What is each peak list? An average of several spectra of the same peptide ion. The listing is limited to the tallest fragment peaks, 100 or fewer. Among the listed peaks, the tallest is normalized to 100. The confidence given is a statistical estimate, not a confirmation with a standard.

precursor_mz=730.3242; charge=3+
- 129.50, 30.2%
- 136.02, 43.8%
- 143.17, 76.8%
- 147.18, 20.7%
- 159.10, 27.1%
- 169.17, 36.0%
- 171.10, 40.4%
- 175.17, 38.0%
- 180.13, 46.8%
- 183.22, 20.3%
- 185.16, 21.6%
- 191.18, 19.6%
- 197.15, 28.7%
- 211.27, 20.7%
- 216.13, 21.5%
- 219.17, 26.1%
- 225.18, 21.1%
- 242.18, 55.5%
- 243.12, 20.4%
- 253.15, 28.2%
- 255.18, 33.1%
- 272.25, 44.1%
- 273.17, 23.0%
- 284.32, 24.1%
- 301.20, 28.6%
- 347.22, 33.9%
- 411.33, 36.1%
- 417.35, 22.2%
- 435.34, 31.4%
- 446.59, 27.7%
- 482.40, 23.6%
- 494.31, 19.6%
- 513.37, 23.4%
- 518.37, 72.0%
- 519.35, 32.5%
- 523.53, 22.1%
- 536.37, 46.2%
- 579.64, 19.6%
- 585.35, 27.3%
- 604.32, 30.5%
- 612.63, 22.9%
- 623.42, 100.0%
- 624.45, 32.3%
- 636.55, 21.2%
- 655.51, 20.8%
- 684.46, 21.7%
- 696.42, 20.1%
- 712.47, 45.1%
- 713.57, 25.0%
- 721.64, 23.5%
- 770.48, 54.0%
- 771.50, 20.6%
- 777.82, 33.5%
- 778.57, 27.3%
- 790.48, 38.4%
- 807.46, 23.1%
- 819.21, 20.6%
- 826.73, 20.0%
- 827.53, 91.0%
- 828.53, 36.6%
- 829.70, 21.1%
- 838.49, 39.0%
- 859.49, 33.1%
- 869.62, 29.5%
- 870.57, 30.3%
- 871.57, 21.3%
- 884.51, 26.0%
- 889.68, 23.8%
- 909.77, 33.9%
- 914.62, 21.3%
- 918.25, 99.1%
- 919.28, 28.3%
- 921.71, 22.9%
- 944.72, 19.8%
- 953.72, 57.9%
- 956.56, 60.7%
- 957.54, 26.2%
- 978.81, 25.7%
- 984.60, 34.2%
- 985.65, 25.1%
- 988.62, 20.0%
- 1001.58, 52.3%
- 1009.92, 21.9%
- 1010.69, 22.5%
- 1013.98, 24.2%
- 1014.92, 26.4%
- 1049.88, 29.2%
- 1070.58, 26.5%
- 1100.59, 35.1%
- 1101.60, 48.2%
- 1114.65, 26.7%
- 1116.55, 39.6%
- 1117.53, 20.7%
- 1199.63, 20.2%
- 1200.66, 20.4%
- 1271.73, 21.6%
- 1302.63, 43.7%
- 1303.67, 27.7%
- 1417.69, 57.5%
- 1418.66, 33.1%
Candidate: GLIGMYHDWC(cam)EGFSTYPR
Confidence in the match: 0.99
Share of listed intensity explained: 36% | Backbone bonds with an ion: 15 of 17 | Stretches of unproven order: G1-L2, G4-M5
What each peak is:
136.02 → Y immonium
143.17 → a2
159.10 → W immonium
171.10 → b2
175.17 → y1
272.25 → y2
284.32 → b3
417.35 → y3-H2O
435.34 → y3
536.37 → y4
623.42 → y5
624.45 → y5+i
770.48 → y6
771.50 → y6+i
777.82 → y12(2+)
827.53 → y7
828.53 → y7+i
859.49 → y13(2+)
953.72 → y15(2+)
956.56 → y8
957.54 → y8+i
1009.92 → y16(2+)
1116.55 → y9
1117.53 → y9+i
1302.63 → y10
1303.67 → y10+i
1417.69 → y11
1418.66 → y11+i

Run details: The sample was prepared from Zea mays. Fragmentation was carried out by HCD. The fragment scans are low resolution (about ±0.5 m/z).